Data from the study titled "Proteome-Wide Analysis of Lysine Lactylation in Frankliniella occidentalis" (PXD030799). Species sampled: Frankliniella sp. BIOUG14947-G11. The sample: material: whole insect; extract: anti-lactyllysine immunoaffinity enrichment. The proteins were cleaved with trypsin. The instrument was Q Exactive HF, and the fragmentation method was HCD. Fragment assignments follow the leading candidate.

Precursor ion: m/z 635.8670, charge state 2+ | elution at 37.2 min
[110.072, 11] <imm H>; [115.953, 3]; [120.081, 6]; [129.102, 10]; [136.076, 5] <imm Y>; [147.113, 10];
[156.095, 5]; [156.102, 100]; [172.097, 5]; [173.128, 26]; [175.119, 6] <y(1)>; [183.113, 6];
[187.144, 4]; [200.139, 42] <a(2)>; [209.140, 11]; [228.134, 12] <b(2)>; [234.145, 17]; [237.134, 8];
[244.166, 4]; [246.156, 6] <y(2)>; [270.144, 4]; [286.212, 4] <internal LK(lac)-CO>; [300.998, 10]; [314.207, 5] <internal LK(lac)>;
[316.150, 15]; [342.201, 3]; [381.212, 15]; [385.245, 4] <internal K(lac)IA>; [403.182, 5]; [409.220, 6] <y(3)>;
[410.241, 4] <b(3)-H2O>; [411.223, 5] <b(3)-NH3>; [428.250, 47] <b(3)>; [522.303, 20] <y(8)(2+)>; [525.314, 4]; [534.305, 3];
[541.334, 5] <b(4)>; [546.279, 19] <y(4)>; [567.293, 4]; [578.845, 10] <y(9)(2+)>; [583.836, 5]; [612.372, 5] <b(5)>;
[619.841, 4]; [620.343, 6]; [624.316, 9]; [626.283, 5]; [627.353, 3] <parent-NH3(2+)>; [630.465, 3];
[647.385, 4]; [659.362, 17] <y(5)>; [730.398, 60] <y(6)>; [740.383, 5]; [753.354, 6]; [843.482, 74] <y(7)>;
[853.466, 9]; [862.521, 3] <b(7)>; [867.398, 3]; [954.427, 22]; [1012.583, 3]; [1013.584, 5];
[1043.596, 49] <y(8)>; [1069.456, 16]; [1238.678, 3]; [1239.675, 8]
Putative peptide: NLK(lac)IALHYAR
Probability correct: 0.90
Modified residues: lactylation on K3
Mass error: +0.1 ppm
Matched intensity: 52%
Backbone bonds with an ion: 9 of 9
Source protein: ATP synthase subunit g, mitochondrial-like (LOC113203678, A0A6J1RZB5)
Neutral mass: 1269.719 Da